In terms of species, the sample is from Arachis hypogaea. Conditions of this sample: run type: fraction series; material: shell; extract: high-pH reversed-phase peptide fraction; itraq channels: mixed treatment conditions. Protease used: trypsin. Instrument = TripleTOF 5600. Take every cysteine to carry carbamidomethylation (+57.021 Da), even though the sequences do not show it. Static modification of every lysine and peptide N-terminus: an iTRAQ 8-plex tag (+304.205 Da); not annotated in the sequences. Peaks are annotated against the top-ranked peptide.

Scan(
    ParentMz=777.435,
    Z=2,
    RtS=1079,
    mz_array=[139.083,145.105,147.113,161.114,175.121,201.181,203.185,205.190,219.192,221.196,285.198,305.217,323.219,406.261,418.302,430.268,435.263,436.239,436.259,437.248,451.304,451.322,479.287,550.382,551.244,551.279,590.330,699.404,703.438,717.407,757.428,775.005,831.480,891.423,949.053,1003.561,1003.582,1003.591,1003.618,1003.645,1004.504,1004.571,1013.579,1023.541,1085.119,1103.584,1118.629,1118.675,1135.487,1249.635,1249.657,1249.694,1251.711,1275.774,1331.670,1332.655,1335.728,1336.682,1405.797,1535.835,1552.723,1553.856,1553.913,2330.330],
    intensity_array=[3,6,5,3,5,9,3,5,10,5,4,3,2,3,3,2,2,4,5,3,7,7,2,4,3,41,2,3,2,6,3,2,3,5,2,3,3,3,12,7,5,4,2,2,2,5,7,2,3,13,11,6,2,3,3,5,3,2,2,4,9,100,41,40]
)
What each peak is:
  436.259 b1
  451.322 y1
  550.382 y2
  551.279 b2
  891.423 b5
  1003.618 y6
  1004.504 b6
  1103.584 b7
  1118.629 y7
Ranking: {"MDPNELVK": "high"}
Mods: only the fixed ones
Formula: C54[13C]14H116N16[15N]2O20S
Bond coverage: 5 of 7
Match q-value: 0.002